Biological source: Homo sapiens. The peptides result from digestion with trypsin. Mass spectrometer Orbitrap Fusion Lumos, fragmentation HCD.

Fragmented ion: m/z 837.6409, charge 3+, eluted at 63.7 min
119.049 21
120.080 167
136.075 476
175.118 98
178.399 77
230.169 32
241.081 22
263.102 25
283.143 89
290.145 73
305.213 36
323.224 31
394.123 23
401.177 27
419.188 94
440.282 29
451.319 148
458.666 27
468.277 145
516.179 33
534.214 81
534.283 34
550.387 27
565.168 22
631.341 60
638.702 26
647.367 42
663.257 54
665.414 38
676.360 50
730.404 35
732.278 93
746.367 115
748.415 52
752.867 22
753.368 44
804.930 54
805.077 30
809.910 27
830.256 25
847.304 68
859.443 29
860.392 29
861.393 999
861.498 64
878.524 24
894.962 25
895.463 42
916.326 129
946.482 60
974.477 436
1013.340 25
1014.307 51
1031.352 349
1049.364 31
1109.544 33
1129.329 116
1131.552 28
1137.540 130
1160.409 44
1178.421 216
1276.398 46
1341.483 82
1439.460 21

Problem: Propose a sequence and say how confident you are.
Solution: (+304.21)-YYDDIYFDS(+79.97)DS(+79.97)EDEDR
Estimated probability: 0.99

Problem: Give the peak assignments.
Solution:
175.12,y1
290.15,y2
419.19,y3
534.21,y4
663.26,y5
830.26,y6
468.28,b1
631.34,b2
746.37,b3
861.39,b4
974.48,b5
1137.54,b6
401.18,y3-H2O
732.28,y6-H3PO4
847.30,y7-H3PO4
1014.31,y8-H3PO4
1129.33,y9-H3PO4
565.17,y9-H3PO4 2+
1276.40,y10-H3PO4
638.70,y10-H3PO4 2+
1439.46,y11-H3PO4
440.28,a1
946.48,a5
1109.54,a6
263.10,internal FD
394.12,internal YDD
120.08,imm. F
136.08,imm. Y
305.21,intact tag

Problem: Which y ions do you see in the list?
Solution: y1, y2, y3, y4, y5 and y6.

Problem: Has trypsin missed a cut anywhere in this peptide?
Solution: Count: 0.

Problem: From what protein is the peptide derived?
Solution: E2F-associated phosphoprotein (EAPP, Q56P03), residues 101 to 116.